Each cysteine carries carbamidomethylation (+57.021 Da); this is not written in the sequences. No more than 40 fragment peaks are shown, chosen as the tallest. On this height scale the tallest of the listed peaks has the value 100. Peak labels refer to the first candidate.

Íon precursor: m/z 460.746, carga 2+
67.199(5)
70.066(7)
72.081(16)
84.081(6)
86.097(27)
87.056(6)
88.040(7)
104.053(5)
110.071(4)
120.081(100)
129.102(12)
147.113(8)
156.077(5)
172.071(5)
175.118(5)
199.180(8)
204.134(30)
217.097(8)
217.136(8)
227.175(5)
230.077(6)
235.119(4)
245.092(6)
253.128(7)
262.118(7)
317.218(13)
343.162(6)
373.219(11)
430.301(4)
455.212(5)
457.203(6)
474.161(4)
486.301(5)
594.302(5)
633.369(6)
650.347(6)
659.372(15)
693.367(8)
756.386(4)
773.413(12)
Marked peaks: 147.113 (y1 +K) | 204.134 (y2 +G) | 317.218 (y3 +I) | 430.301 (y4 +I) | 659.372 (y6 +DN) | 773.413 (y7 +N) | 262.118 (b2 +FN) | 129.102 (y1-18) | 756.386 (y7-17) | 245.092 (b2-17) | 474.161 (b4-17) | 199.180 (II-28 internal) | 227.175 (II internal) | 230.077 (ND internal) | 343.162 (DNI internal) | 457.203 (NDNI internal) | 84.081 (immonium K-17) | 86.097 (immonium L/I) | 87.056 (immonium N) | 88.040 (immonium D) | 120.081 (immonium F)
Putative peptide: FNDNIIGK 0.99
PTMs: none
Molecular formula: C41H65N11O13
Calculated mass: 919.4763 Da
Share of listed intensity explained: 70%
Cleavages seen: 6 of 7
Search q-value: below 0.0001
Species: Nezara viridula

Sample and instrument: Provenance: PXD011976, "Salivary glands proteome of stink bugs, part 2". Material from Nezara viridula was analysed. The digesting enzyme was trypsin. Source instrument: Q Exactive Plus.